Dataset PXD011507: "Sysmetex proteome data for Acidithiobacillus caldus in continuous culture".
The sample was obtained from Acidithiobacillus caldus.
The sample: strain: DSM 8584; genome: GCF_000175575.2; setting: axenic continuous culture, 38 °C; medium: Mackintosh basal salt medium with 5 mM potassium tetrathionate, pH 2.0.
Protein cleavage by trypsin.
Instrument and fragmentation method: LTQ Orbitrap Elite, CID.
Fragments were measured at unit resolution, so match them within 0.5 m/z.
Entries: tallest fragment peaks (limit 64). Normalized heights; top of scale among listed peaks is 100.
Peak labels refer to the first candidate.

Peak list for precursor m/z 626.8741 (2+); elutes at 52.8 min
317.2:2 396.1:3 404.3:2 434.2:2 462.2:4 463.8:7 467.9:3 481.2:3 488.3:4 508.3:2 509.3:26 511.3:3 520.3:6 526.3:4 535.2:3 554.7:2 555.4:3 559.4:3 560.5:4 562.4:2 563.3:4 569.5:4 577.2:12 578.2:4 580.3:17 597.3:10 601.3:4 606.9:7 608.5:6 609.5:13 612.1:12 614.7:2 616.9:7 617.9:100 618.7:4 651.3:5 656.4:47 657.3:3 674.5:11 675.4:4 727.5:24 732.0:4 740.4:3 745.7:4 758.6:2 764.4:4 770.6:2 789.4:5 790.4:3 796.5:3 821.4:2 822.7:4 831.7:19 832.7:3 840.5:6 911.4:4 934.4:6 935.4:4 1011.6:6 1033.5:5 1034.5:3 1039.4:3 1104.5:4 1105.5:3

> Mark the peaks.
396.1 b(4)-17; 508.3 b(5)-18; 509.3 b(5)-17; 526.3 b(5); 559.4 y(5); 580.3 b(6)-17; 597.3 b(6); 617.9 prec-18^2; 656.4 y(6); 657.3 y(6)+i; 727.5 y(7); 840.5 y(8); 1011.6 y(10)

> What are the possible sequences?
QLGNLAPGTLLR
Conf.: 99%
Other contenders: none found

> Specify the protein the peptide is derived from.
Peptidoglycan-binding protein LysM (BAE27_15035, A0A1E7YIW0), residues 158 to 169.

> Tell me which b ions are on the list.
b5 and b6.